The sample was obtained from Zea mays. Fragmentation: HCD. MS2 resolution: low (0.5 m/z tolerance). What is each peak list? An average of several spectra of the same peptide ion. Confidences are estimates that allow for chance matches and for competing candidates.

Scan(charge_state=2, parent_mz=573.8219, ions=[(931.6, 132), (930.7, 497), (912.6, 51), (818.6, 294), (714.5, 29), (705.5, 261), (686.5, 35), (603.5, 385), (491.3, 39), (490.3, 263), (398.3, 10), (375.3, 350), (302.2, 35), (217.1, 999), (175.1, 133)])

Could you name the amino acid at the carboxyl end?
Arginine, written R.

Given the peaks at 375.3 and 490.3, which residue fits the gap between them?
The observed gap, 115.0, agrees with the residue mass of aspartate (D), 115.0.

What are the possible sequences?
SEILTLDSIR [very strong]

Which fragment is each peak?
175.1 is y_1; 217.1 is b_2; 375.3 is y_3; 490.3 is y_4; 491.3 is y_4 iso1; 603.5 is y_5; 686.5 is y_6-H2O; 912.6 is y_8-H2O; 930.7 is y_8; 931.6 is y_8 iso1

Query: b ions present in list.
b2.